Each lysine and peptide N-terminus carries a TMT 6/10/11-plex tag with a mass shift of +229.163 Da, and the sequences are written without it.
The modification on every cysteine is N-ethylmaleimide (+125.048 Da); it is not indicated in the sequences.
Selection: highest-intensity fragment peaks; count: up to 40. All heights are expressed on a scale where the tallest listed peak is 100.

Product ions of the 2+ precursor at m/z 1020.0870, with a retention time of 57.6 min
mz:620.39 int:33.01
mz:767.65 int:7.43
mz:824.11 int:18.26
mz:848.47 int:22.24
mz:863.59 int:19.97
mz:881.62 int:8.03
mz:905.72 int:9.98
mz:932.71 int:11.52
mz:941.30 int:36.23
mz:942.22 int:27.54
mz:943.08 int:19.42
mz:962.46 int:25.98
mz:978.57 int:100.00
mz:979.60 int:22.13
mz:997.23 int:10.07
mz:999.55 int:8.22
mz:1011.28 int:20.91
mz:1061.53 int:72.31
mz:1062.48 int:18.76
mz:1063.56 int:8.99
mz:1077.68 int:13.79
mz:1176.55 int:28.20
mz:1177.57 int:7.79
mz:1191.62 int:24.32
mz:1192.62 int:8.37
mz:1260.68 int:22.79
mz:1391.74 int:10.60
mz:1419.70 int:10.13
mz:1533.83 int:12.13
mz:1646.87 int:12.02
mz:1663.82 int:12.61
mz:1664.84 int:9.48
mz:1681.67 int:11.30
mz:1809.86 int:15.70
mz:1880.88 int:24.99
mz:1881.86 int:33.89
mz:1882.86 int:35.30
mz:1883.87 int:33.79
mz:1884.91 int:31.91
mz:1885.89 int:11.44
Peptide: YLKDVNCPFK, 99%
Elemental formula: C87[13C]12H154N17[15N]3O23S
Precursor mass error: +3.2 ppm
Matched intensity: 59%
Bonds covered: 8 of 9
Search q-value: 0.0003
Protein: RNA transcription, translation and transport factor protein (RTRAF, Q9CQE8)
Protein's organism: Mus musculus
Measured neutral mass: 2038.159 Da
Order taken from the database: P8-F9
What each peak is: y3 620.39, y8^2 767.65, y9^2 824.11, y4 848.47, b3 863.59, y5 962.46, b4 978.57, b4 iso1 979.60, parent-18^2 1011.28, y6 1061.53, y6 iso1 1062.48, b5 1077.68, y7 1176.55, y7 iso1 1177.57, b6 1191.62, b6 iso1 1192.62, a7 1391.74, b7 1419.70, y8 1533.83, y9 1646.87, b9 1663.82, b9 iso1 1664.84

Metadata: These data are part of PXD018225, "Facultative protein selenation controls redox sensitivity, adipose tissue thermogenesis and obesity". The sample comes from Mus musculus. The enzyme used for digestion was trypsin. MS instrument: LTQ Orbitrap Velos | fragmentation: CID. Fragment masses are of low resolution, good to about 0.5 m/z.